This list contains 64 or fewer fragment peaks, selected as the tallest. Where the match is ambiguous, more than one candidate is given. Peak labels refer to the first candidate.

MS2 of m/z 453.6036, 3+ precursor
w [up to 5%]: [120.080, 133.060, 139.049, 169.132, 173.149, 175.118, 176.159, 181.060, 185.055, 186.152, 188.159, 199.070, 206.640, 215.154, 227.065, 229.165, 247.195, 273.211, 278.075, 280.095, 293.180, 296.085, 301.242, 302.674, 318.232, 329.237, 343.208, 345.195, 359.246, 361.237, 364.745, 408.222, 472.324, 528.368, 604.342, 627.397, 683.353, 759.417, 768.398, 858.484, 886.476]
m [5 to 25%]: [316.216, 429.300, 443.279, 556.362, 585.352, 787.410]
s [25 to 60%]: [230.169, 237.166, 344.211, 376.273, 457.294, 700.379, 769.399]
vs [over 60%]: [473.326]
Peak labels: 473.326 [y2] | 344.211 [b1] | 230.169 [intact tag] | 376.273 [y1] | 700.379 [b4] | 457.294 [b2] | 237.166 [y2^2] | 769.399 [b5-H2O] | 787.410 [b5] | 429.300 [a2] | 585.352 [b3] | 316.216 [a1] | 759.417 [a5] | 858.484 [a6] | 886.476 [b6] | 683.353 [b4-NH3] | 359.246 [y1-NH3]
Candidates:
* [TMT6plex]-NIQDSVPK[TMT6plex], confident
Modifications: a TMT 6/10/11-plex tag on the N-terminus and a TMT 6/10/11-plex tag on K8; Elemental formula: C54[13C]8H105N13[15N]2O18; Theoretical neutral mass: 1357.7971 Da; Precursor mass error: -6.0 ppm; Matched intensity: 81%; Backbone bonds with an ion: 7 of 7; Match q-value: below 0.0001; Order not fixed by the main ion series: none

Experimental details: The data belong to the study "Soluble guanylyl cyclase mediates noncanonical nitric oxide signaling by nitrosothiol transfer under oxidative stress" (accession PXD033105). The study covers Mus musculus and Rattus norvegicus. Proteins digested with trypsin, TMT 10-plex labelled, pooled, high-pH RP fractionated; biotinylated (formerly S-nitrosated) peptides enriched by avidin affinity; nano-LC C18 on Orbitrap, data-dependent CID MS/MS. The digest was prepared with trypsin. Instrument of acquisition: Q Exactive HF.